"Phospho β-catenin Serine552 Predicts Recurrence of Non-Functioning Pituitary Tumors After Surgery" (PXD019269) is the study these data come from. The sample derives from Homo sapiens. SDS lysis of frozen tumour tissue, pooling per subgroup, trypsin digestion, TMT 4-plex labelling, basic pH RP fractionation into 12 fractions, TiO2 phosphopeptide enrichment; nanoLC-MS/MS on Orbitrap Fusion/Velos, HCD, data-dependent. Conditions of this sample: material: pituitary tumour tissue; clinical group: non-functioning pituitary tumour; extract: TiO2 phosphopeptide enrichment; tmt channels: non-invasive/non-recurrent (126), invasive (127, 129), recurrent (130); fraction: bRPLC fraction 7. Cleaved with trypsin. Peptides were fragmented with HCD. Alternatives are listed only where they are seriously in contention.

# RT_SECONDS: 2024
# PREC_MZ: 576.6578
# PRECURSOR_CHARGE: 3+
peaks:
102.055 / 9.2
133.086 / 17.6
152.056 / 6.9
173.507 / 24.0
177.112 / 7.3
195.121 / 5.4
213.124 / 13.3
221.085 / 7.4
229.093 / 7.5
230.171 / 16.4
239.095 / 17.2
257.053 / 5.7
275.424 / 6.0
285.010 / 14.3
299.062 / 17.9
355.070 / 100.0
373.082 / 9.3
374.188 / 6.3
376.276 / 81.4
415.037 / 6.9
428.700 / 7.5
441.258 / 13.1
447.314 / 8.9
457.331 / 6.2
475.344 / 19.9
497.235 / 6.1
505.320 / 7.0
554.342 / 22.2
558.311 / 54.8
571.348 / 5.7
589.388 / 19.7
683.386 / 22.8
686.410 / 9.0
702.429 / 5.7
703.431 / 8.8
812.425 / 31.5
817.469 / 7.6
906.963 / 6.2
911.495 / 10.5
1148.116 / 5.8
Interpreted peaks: y1 +K[TMT6plex] (376.276); y2 +V (475.344); y3 +N (589.388); y4 +N (703.431); y5 +N (817.469); b4 (441.258); b5 +I (554.342); b6 +E (683.386); b7 +E (812.425); b8 +V (911.495); y2-H2O (457.331); y4-NH3 (686.410); imm. E (102.055); whole tag (230.171)
Peptide: RVNAIEEVNNNVK[TMT6plex], confident
Calculated mass: 1726.9529 Da; Error: -0.8 ppm; Matched intensity: 42%; Taxon: Homo sapiens; Neutral mass: 1726.952 Da; Residues whose order the peaks leave open: R1-A4